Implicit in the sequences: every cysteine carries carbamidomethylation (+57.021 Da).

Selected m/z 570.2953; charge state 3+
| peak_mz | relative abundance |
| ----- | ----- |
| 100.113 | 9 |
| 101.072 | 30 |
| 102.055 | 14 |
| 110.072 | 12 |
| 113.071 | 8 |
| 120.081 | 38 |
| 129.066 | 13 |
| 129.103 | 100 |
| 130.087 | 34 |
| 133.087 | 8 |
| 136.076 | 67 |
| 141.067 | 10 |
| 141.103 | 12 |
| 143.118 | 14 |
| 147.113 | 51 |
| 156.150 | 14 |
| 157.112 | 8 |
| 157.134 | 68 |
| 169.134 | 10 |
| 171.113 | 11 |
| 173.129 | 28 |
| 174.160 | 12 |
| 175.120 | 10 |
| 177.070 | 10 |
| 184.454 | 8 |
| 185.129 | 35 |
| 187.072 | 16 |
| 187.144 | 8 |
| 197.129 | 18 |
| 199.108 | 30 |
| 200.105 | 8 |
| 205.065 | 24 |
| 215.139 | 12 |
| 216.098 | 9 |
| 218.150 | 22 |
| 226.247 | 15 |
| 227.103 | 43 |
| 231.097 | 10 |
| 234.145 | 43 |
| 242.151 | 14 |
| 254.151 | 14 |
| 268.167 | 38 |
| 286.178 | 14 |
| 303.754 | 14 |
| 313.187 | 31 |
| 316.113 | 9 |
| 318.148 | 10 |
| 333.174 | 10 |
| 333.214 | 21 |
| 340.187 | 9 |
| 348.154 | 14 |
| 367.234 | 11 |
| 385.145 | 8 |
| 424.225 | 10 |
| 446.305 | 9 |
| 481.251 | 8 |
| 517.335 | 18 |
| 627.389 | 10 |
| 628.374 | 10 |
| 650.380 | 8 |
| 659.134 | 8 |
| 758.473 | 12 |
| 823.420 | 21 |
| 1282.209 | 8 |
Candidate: IGSGEEYSQLQAIVSK (confidence 90%)
Modified residues: none | Chemical formula: C74H121N19O27 | Calculated monoisotopic mass: 1707.8679 Da | Matched intensity: 39% | Order not shown by the fragments: I1-G2, S3-Q9, L10-Q11, A12-I13
Identified fragments: 101.072 -> imm. Q | 102.055 -> imm. E | 129.103 -> y1-H2O | 130.087 -> y1-NH3 | 136.076 -> imm. Y | 143.118 -> a2 | 147.113 -> y1 | 171.113 -> b2 | 215.139 -> y4-NH3²⁺ | 234.145 -> y2 | 313.187 -> int LQA | 316.113 -> int GEE | 333.214 -> y3 | 517.335 -> y5 | 627.389 -> y6-H2O | 628.374 -> y6-NH3 | 758.473 -> y7

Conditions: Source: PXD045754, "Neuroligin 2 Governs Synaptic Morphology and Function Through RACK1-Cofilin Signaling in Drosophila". Organism(s): Drosophila melanogaster. The sample: extract: affinity pull-down. Cleaved with trypsin. Measured on Q Exactive (HCD).